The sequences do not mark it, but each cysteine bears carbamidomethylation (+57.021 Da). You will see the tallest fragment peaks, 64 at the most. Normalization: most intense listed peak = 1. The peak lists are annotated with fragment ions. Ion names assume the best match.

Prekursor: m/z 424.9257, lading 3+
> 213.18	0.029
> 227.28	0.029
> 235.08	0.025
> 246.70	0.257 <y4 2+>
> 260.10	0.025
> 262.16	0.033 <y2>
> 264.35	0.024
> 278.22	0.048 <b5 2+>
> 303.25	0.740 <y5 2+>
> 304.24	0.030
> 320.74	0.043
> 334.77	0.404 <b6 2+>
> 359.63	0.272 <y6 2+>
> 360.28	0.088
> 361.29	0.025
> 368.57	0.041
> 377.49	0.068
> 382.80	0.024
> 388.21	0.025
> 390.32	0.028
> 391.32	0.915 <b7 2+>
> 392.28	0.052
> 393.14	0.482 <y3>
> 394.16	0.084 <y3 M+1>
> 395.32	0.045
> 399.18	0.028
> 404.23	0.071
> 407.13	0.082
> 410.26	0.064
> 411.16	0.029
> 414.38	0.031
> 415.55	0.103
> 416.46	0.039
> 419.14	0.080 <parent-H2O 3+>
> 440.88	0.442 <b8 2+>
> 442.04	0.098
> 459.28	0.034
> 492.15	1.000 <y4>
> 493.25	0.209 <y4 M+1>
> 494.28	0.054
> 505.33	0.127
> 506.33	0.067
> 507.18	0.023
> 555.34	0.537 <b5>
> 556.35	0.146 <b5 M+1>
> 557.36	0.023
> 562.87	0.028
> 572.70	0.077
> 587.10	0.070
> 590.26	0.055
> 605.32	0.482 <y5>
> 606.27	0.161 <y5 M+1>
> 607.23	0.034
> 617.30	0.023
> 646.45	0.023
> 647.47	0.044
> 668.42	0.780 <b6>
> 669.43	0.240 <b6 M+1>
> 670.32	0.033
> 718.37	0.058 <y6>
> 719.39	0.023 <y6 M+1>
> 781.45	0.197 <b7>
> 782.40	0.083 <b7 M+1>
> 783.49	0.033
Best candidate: KLEALLIVMDK
Conf.: high
Elemental formula: C58H105N13O16S; Monoisotopic mass: 1271.7523 Da; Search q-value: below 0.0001; Protein: ATP-dependent protease subunit HslV (hslV, A0AAC9QXT6); Protein's organism: Eubacterium limosum; Measured neutral mass: 1271.755 Da; Order not shown by the fragments: K1-L5, D10-K11

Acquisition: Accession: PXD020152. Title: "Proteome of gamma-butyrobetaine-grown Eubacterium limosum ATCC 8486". The sample was prepared from Eubacterium limosum. Recorded for this sample: strain: ATCC 8486; genome: CP019962.1; material: cells; treatment: gamma-butyrobetaine as growth substrate; dose: 50 mM; medium: defined anaerobic low salt medium. Proteins were subjected to digestion with trypsin. Instrument for these spectra: Orbitrap Fusion. Fragment tolerance: 0.5 m/z.